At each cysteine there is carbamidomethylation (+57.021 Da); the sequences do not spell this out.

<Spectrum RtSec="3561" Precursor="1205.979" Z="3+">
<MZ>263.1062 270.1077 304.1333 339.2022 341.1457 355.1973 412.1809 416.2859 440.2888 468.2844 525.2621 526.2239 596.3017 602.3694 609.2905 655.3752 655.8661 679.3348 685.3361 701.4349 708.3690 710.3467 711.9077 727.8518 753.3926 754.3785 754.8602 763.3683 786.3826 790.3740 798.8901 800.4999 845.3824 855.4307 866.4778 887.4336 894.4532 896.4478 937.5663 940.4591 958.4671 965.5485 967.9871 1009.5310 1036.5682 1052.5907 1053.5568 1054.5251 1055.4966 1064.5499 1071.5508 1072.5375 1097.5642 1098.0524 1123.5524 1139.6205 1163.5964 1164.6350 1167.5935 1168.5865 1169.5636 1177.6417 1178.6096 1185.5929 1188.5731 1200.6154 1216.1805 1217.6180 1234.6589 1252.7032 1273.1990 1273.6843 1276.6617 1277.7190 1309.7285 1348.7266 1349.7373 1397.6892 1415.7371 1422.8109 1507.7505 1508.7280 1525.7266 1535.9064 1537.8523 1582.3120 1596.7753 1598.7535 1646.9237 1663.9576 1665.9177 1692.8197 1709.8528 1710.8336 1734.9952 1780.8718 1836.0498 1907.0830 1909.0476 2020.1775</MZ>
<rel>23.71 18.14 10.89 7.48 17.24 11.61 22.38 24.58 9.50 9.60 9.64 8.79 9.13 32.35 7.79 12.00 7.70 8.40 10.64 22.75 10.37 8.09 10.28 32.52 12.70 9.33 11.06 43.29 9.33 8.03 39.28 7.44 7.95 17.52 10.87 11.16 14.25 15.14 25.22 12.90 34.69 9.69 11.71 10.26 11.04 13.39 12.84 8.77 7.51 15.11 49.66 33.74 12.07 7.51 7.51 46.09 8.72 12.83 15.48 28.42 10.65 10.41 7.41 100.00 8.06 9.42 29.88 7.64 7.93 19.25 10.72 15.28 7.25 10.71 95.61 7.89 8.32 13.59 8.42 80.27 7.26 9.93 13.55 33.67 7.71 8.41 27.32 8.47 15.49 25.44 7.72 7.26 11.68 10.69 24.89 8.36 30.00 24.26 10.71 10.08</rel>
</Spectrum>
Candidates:
  LPSGLGCTTALNPDGAALATAQILGLSDHVVWGIVK (fairly high, 95%)
Modifications: only the fixed ones
Elemental formula: C161H263N43O49S
Calculated monoisotopic mass: 3614.9131 Da
Share of listed intensity explained: 62%
Cleavages seen: 26 of 35
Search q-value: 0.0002
Observed mass: 3614.915 Da
Order not fixed by the main ion series: L1-G4, G6-C7, P13-D14, G15-A16, G33-K36
Annotation: internal PDG 270.1077, internal PDGA 341.1457, b4 355.1973, internal PDGAA 412.1809, y4 416.2859, a5 440.2888, b5 468.2844, y5 602.3694, y12^2+ 655.3752, b7 685.3361, y6 701.4349, y13^2+ 711.9077, b8 786.3826, y7 800.4999, b9 887.4336, y8 937.5663, b10-H2O 940.4591, b10 958.4671, y9 1052.5907, b11-H2O 1053.5568, b11 1071.5508, y10 1139.6205, b12-H2O 1167.5935, b12-NH3 1168.5865, b12 1185.5929, y24^2+ 1216.1805, y11 1252.7032, y25^2+ 1273.1990, y12 1309.7285, b14 1397.6892, y13 1422.8109, b16-H2O 1507.7505, b16-NH3 1508.7280, b16 1525.7266, y14 1535.9064, b17 1596.7753, y15-NH3 1646.9237, y15 1663.9576, b18-NH3 1692.8197, b18 1709.8528, y16 1734.9952, b19 1780.8718, y17 1836.0498, y18 1907.0830, y19 2020.1775

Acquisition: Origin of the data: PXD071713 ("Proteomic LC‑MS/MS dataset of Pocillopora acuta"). The sample comes from Pocillopora acuta. Pools of 10 larvae extracted with TFA and neutralised with Tris, reduced (TCEP), alkylated (chloroacetamide), trypsin-digested and C18-desalted. NanoLC on CSH C18 with a 45 min gradient, Q Exactive HF, positive ESI, Top20 DDA. The sample: material: whole larvae (pool of 10); time: stage 4 settler. Proteins were subjected to digestion with trypsin. Fragmentation was carried out by HCD, with Q Exactive HF as the instrument.